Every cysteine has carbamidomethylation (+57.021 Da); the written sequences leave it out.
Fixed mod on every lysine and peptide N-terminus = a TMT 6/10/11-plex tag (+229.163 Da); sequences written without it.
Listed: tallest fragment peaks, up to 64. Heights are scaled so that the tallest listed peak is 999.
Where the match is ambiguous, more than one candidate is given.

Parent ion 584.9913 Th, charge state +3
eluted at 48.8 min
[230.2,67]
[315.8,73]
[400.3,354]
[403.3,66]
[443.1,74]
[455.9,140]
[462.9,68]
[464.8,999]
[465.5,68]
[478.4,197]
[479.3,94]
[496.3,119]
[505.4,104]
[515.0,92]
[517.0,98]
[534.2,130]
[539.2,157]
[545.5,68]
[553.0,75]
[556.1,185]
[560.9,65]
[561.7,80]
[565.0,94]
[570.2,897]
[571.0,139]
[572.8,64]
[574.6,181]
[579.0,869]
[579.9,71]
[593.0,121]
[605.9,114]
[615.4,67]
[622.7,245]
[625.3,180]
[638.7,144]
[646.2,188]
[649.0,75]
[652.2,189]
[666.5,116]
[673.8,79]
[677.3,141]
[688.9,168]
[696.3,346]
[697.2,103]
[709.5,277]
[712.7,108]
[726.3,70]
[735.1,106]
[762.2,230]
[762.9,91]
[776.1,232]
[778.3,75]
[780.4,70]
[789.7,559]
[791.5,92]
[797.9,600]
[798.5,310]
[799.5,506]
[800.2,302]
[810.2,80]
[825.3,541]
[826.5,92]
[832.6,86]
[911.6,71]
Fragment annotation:
400.3	y4
464.8	y9²⁺
478.4	b2
505.4	b7-H2O²⁺
539.2	y5-NH3
556.1	y5
565.0	y11²⁺
579.0	p-H2O³⁺
625.3	b3
638.7	y12²⁺
652.2	y6-NH3
677.3	b10²⁺
688.9	y13²⁺
696.3	b4
697.2	b4 isotope
726.3	y7
789.7	b13²⁺
825.3	b5
Match: FTFAETTGLRPGAR
Estimated probability: 99%
Could also be: n/a
PTMs: only the fixed ones
Cleavages seen: 9 of 13
Organism: Mus musculus
Neutral mass: 1751.952 Da
Residues whose order the peaks leave open: G8-L9, P11-A13

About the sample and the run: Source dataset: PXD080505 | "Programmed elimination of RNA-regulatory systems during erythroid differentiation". Species listed for the study: Homo sapiens and Mus musculus. The study asks how the CTLH (GID) ubiquitin ligase complex, directed by YPEL5, eliminates RNA-regulatory proteins during late erythropoiesis. These runs are the 12 basic reversed-phase fractions of one TMT-multiplexed proteomics experiment on sorted blood reticulocytes, apparently comparing mice deficient in UBE2H or MAEA (CTLH pathway components) with controls. Experimental condition: material: sorted blood reticulocytes; method: TMT multiplexed, SPS-MS3 with FAIMS; fraction: BPRP fraction 03. The peptides result from digestion with trypsin. The experiment used CID for fragmentation. Low-resolution MS/MS; allow 0.5 m/z on fragment masses.